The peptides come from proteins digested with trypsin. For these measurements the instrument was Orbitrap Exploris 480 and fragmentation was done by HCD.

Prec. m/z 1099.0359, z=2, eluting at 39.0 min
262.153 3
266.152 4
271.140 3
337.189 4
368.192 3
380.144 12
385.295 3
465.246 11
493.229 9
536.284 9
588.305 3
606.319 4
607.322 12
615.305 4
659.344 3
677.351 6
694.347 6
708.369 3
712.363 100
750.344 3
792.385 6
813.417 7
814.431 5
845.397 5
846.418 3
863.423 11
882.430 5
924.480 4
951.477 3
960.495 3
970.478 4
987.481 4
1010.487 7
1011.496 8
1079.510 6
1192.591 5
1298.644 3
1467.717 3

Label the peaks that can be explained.
266.15 internal PPA
271.14 internal AAQ
337.19 internal PPAA
368.19 internal PAAQ
380.14 b3
465.25 internal PPAAQ
493.23 b4
536.28 internal PPAAQA
588.31 b5-H2O
606.32 b5
615.31 y7
659.34 b6-H2O
677.35 b6
694.35 y8-H2O
712.36 y8
792.39 b7
813.42 y9
845.40 b8-H2O
863.42 b8
882.43 y10-H2O
987.48 y11
1010.49 b9
1011.50 b9 M+1
1079.51 b10-H2O
1192.59 b11-H2O
1467.72 b14-H2O

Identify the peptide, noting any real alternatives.
SYELLADAFSLSSTPPAAQAAS
Assignment confidence: 0.99

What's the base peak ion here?
The peak at m/z 712.363 comes from y8, that is, the last 8 residues (PPAAQAAS), charge 1+.

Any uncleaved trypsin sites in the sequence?
Count: 0.

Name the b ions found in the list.
b3, b4, b5, b6, b7, b8 and b9.